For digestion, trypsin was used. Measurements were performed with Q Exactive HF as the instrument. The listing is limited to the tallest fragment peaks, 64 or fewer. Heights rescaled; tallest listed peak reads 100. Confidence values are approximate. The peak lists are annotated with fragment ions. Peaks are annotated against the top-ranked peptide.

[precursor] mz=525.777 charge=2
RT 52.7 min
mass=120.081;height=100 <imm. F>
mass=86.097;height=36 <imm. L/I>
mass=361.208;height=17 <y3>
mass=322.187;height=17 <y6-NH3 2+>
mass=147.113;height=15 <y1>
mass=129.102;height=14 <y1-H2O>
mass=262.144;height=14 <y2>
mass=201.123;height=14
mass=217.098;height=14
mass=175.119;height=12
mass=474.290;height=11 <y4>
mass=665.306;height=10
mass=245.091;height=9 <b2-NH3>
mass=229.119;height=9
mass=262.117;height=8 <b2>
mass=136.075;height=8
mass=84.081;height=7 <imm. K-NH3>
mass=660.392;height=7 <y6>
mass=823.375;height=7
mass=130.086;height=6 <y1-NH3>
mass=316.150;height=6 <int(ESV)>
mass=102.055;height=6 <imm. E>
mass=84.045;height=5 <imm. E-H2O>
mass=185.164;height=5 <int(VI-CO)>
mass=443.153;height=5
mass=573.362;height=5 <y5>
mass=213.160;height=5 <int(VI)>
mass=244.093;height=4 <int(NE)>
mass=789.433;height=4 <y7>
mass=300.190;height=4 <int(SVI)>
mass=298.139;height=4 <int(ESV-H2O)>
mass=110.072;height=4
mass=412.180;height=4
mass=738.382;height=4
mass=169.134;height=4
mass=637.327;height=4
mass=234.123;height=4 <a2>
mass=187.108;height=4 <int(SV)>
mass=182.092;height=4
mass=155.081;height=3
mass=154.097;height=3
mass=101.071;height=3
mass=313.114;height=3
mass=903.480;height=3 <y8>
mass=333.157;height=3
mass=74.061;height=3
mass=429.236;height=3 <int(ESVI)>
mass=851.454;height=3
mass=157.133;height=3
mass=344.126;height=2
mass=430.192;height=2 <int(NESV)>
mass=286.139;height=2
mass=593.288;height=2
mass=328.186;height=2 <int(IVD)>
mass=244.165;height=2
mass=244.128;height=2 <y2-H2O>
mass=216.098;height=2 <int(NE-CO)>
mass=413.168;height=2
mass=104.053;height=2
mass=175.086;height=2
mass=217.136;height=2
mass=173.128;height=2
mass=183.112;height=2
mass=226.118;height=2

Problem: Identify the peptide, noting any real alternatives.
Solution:
- FNESVIVDK [near certain]